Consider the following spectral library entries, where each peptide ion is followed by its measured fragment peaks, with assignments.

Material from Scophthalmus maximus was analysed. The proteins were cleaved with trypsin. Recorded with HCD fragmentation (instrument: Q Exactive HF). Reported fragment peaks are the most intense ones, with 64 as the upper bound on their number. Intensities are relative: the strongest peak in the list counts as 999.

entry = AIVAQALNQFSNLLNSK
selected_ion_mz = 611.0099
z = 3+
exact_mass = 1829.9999
| mass/charge | int | assignment |
| --- | --- | --- |
| 120.081 | 860 | Imm-F |
| 129.103 | 265 | y1-18 |
| 143.119 | 174 |  |
| 147.112 | 172 | y1 |
| 157.134 | 999 | a2 |
| 185.129 | 673 | b2 |
| 200.102 | 333 | int. AQ |
| 225.973 | 389 |  |
| 243.108 | 162 | int. NQ |
| 271.141 | 233 | int. AQA |
| 284.197 | 225 | b3 |
| 299.172 | 306 | int. VAQ |
| 308.996 | 162 |  |
| 319.310 | 145 |  |
| 348.186 | 400 | y3 |
| 461.270 | 329 | y4 |
| 483.294 | 226 | b5 |
| 554.332 | 268 | b6 |
| 688.400 | 255 | y6 |
| 775.431 | 675 | y7 |
| 922.501 | 513 | y8 |
| 1164.611 | 203 | y10 |
| 1494.849 | 196 |  |
| 1819.272 | 173 |  |
| 1879.794 | 190 |  |
| 1886.630 | 168 |  |
$$$$
Estimated confidence: 0.99

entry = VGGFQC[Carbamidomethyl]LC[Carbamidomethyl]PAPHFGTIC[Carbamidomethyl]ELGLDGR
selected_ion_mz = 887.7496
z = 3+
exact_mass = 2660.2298
| mass/charge | int | assignment |
| --- | --- | --- |
| 110.071 | 117 | Imm-H |
| 120.081 | 499 | Imm-F |
| 129.102 | 134 | a2 |
| 136.076 | 179 |  |
| 157.097 | 100 | b2 |
| 175.119 | 151 | y1 |
| 177.103 | 130 |  |
| 214.119 | 269 | b3 |
| 232.140 | 400 | y2 |
| 235.120 | 125 | int. PH |
| 262.118 | 84 | int. GGF |
| 276.135 | 94 | int. FQ |
| 329.128 | 81 | int. C[Carbamidomethyl]PA |
| 333.194 | 333 | a4 |
| 361.185 | 149 | b4 |
| 367.199 | 111 |  |
| 385.208 | 120 |  |
| 390.179 | 104 | int. GGFQ |
| 444.226 | 82 |  |
| 484.279 | 109 |  |
| 489.247 | 104 | b5 |
| 514.252 | 97 |  |
| 517.273 | 128 | y5 |
| 582.787 | 992 |  |
| 613.318 | 109 |  |
| 630.357 | 106 | y6 |
| 663.297 | 106 |  |
| 684.361 | 137 |  |
| 737.859 | 120 | y13^2 |
| 759.402 | 81 | y7 |
| 762.031 | 123 |  |
| 762.352 | 135 | b7 |
| 786.388 | 631 | y14^2 |
| 813.400 | 98 | y15-17^2 |
| 821.908 | 125 | y15^2 |
| 855.429 | 179 |  |
| 870.432 | 957 | y16^2 |
| 881.761 | 120 | precursor-18^3 |
| 919.427 | 151 | y8 |
| 922.398 | 96 | b8 |
| 941.436 | 141 | y17-18^2 |
| 941.936 | 190 | y17-17^2 |
| 950.446 | 735 | y17^2 |
| 983.539 | 193 |  |
| 1006.991 | 373 | y18^2 |
| 1032.516 | 96 | y9 |
| 1057.073 | 124 |  |
| 1067.513 | 216 |  |
| 1078.505 | 99 | y19-17^2 |
| 1087.009 | 760 | y19^2 |
| 1142.526 | 322 | y20-17^2 |
| 1151.037 | 249 | y20^2 |
| 1152.018 | 153 |  |
| 1164.570 | 999 |  |
| 1190.581 | 326 | y11 |
| 1253.582 | 108 |  |
| 1265.620 | 137 |  |
| 1281.620 | 131 |  |
| 1282.067 | 153 |  |
| 1337.660 | 235 | y12 |
| 1338.643 | 123 |  |
| 1366.639 | 151 |  |
| 1474.701 | 80 | y13 |
| 1571.756 | 216 | y14 |
$$$$
Estimated confidence: 0.99

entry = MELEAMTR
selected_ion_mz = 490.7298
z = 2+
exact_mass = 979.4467
| mass/charge | int | assignment |
| --- | --- | --- |
| 110.071 | 111 |  |
| 115.087 | 45 |  |
| 120.081 | 514 |  |
| 129.102 | 166 |  |
| 130.087 | 106 |  |
| 133.043 | 55 |  |
| 136.076 | 178 |  |
| 141.066 | 107 |  |
| 141.102 | 59 |  |
| 147.113 | 165 |  |
| 159.076 | 116 |  |
| 159.091 | 46 |  |
| 169.098 | 56 |  |
| 170.063 | 48 |  |
| 173.128 | 109 |  |
| 175.119 | 188 | y1 |
| 185.092 | 61 |  |
| 187.071 | 164 |  |
| 188.074 | 201 |  |
| 197.130 | 54 |  |
| 201.123 | 139 |  |
| 204.134 | 168 |  |
| 213.124 | 66 |  |
| 215.139 | 95 |  |
| 219.116 | 107 |  |
| 233.095 | 524 | a2 |
| 243.135 | 73 |  |
| 249.124 | 226 |  |
| 260.197 | 48 |  |
| 261.090 | 562 | b2 |
| 276.166 | 53 | y2 |
| 277.119 | 151 |  |
| 288.203 | 52 |  |
| 316.113 | 52 |  |
| 317.218 | 102 |  |
| 390.183 | 110 | y3-17 |
| 407.208 | 76 | y3 |
| 434.743 | 561 |  |
| 449.258 | 50 |  |
| 476.240 | 116 |  |
| 478.244 | 469 | y4 |
| 481.253 | 85 |  |
| 481.745 | 77 |  |
| 547.809 | 52 |  |
| 589.279 | 51 | y5-18 |
| 591.274 | 147 |  |
| 593.364 | 67 |  |
| 607.284 | 518 | y5 |
| 621.302 | 82 |  |
| 664.413 | 109 |  |
| 670.388 | 71 |  |
| 678.375 | 88 |  |
| 700.389 | 57 |  |
| 704.357 | 376 |  |
| 720.370 | 999 | y6 |
| 734.394 | 75 |  |
| 751.379 | 54 |  |
| 754.360 | 66 |  |
| 771.419 | 175 |  |
| 793.445 | 90 |  |
| 831.409 | 61 | y7-18 |
| 833.393 | 120 |  |
| 849.411 | 391 | y7 |
| 868.471 | 79 |  |
$$$$
Estimated confidence: 0.99

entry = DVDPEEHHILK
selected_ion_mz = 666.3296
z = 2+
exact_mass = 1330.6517
| mass/charge | int | assignment |
| --- | --- | --- |
| 110.071 | 28 | Imm-H |
| 127.086 | 32 |  |
| 129.102 | 121 | y1-18 |
| 130.086 | 76 | y1-17 |
| 147.113 | 181 | y1 |
| 157.134 | 114 |  |
| 169.097 | 26 |  |
| 185.129 | 48 |  |
| 187.108 | 643 | a2 |
| 198.088 | 24 |  |
| 199.108 | 30 | int. PE-28 |
| 215.103 | 313 | b2 |
| 216.099 | 37 |  |
| 227.103 | 53 | int. PE |
| 242.187 | 25 | y2-18 |
| 260.197 | 148 | y2 |
| 299.172 | 27 |  |
| 330.130 | 115 | b3 |
| 356.146 | 35 | int. PEE |
| 372.176 | 25 |  |
| 373.280 | 43 | y3 |
| 382.207 | 55 |  |
| 400.218 | 31 |  |
| 428.718 | 29 |  |
| 481.278 | 24 |  |
| 483.761 | 26 |  |
| 492.769 | 57 | y8-18^2 |
| 501.772 | 999 | y8^2 |
| 510.340 | 97 | y4 |
| 518.262 | 23 |  |
| 522.739 | 27 |  |
| 536.736 | 25 | b9^2 |
| 550.279 | 36 | y9-18^2 |
| 559.286 | 324 | y9^2 |
| 593.283 | 38 | b10^2 |
| 605.289 | 76 |  |
| 608.818 | 41 | y10^2 |
| 613.813 | 31 |  |
| 630.256 | 69 |  |
| 647.400 | 101 | y5 |
| 656.822 | 40 |  |
| 657.325 | 79 | precursor-18^2 |
| 704.357 | 75 |  |
| 743.347 | 130 | int. PEEHHI |
| 745.291 | 36 |  |
| 758.354 | 28 |  |
| 776.441 | 103 | y6 |
| 815.392 | 63 |  |
| 816.382 | 26 |  |
| 822.330 | 31 | b7 |
| 832.416 | 157 |  |
| 856.432 | 107 |  |
| 858.371 | 50 |  |
| 905.485 | 74 | y7 |
| 931.492 | 73 |  |
| 959.386 | 107 | b8 |
| 971.462 | 51 |  |
| 1002.538 | 485 | y8 |
| 1032.530 | 49 |  |
| 1072.470 | 81 | b9 |
| 1089.509 | 27 |  |
| 1117.563 | 215 | y9 |
| 1146.576 | 74 |  |
| 1185.557 | 50 | b10 |
$$$$
Estimated confidence: 0.90